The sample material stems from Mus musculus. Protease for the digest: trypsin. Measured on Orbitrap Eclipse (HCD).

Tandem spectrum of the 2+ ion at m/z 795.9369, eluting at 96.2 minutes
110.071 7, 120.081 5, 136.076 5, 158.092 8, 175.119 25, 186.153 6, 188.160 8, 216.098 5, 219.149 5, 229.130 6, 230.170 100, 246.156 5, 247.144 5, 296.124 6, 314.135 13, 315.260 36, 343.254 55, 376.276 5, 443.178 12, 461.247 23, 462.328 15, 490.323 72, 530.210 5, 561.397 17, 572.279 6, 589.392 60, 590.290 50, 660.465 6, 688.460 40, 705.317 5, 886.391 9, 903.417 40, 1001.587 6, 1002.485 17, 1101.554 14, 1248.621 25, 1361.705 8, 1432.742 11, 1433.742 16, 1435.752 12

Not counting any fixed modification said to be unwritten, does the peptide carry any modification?
Yes. On the peptide: a TMT 6/10/11-plex tag on the N-terminus.

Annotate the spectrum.
175.119 is y1 | 246.156 is y2 | 461.247 is y4 | 590.290 is y5 | 705.317 is y6 | 903.417 is y8 | 1002.485 is y9 | 1101.554 is y10 | 1248.621 is y11 | 343.254 is b1 | 490.323 is b2 | 589.392 is b3 | 688.460 is b4 | 1001.587 is b7 | 158.092 is y1-NH3 | 229.130 is y2-NH3 | 572.279 is y5-H2O | 886.391 is y8-NH3 | 315.260 is a1 | 462.328 is a2 | 561.397 is a3 | 660.465 is a4 | 216.098 is int. SQ | 219.149 is int. FV-CO | 247.144 is int. FV | 296.124 is int. PTD-H2O | 314.135 is int. PTD | 443.178 is int. PTDE | 530.210 is int. PTDES | 120.081 is imm F | 230.170 is cleaved tag

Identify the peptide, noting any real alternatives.
(+229.16)-LFVVPTDESQAR
Estimated probability: 0.99
Lower-ranked matches: none

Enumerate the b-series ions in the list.
b1, b2, b3, b4 and b7.